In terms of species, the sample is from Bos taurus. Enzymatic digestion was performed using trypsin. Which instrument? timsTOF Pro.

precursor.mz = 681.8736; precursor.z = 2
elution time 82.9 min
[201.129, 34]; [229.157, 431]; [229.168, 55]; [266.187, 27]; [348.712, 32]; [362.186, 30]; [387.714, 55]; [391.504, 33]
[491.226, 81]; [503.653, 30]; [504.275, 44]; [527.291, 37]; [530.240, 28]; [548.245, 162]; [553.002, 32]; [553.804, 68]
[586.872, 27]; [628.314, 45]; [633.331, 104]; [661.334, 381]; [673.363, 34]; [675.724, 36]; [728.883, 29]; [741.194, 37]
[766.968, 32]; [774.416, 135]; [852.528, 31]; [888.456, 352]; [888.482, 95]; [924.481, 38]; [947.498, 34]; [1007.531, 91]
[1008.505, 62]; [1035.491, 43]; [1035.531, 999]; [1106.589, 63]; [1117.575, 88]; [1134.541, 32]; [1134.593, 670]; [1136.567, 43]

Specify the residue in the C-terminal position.
Leucine or isoleucine, L/I.

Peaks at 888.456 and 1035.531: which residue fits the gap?
The distance between the peaks is 147.075, which fits the residue mass of phenylalanine (F), 147.068.

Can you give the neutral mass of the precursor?
The calculation (m/z − 1.00728) × 2 returns 1361.733 Da.

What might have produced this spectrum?
[Gln->pyro-Glu]-QHLEGILNFVPL
Confidence: 99%
Alternative assignments: none in contention

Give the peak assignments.
229.157: y2
362.186: b3
491.226: b4
548.245: b5
661.334: b6
774.416: b7
387.714: b7²⁺
888.456: b8
1035.531: b9
1134.593: b10
530.240: b5-H2O
1117.575: b10-NH3
1007.531: a9
673.363: precursor-NH3²⁺

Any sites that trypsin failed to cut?
No, none.